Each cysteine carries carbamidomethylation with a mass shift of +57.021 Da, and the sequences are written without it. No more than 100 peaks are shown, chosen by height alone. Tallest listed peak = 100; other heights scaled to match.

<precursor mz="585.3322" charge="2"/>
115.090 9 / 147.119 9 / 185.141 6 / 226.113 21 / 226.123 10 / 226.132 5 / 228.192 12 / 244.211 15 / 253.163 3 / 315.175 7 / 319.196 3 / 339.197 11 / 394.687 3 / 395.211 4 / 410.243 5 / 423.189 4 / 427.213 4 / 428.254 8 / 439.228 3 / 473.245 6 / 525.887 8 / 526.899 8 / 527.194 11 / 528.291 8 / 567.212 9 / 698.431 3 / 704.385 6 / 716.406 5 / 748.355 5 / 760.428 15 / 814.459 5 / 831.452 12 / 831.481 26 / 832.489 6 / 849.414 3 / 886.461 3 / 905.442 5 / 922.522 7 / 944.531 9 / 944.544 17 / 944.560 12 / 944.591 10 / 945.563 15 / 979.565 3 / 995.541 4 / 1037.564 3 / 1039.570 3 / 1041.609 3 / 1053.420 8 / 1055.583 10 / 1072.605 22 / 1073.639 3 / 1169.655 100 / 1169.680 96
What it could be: {"PQLASRPTATK": "99%"}
Elemental formula: C50H88N16O16
Calculated monoisotopic mass: 1168.6564 Da
Bond coverage: 6 of 10
Observed mass: 1168.650 Da
Specificity: one end was not made by the enzyme
Order taken from the database: S5-T8, T10-K11
Interpreted peaks: 226.123 b2; 319.196 y3; 339.197 b3; 410.243 b4; 528.291 y10-NH3²⁺; 760.428 y7; 814.459 y8-NH3; 831.481 y8; 832.489 y8 13C; 922.522 b9; 944.560 y9; 1055.583 y10-NH3; 1072.605 y10

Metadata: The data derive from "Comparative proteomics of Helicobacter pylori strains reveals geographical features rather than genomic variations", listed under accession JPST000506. Sample details: organism: Helicobacter pylori. Enzyme: trypsin.